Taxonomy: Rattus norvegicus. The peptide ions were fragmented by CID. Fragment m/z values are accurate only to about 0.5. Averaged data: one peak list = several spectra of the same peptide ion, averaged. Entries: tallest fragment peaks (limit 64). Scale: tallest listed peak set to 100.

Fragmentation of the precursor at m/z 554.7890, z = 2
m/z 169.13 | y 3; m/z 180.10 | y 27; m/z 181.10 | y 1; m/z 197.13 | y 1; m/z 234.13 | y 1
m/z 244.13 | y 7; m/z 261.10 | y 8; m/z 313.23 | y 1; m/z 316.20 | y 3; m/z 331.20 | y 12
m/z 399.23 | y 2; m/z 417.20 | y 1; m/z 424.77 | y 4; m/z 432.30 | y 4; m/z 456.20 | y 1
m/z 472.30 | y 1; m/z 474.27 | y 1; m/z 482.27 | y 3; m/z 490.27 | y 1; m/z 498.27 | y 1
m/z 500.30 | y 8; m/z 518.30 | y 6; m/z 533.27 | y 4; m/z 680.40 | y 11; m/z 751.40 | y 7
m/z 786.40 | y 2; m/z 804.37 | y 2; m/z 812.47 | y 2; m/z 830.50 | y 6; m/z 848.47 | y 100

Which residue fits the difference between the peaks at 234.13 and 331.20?
The step is 97.07; proline (P) has residue mass 97.05 and matches it.

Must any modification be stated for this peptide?
Yes. To report: oxidation on M2.

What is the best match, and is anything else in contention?
LM[+15.9949]PAFTTPSK 0.99

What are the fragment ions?
234.13,y2+
244.13,b2-NH3+
261.10,b2+
331.20,y3+
424.77,y8++
432.30,y4+
533.27,y5+
680.40,y6+
751.40,y7+
830.50,y8-H2O+
848.47,y8+

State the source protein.
Endoplasmic reticulum mannosyl-oligosaccharide 1,2-alpha-mannosidase (Man1b1, B2GUY0), residues 320 to 329.

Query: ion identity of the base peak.
It is y8+ at m/z 848.47: the last 8 residues (PAFTTPSK), charge 1+.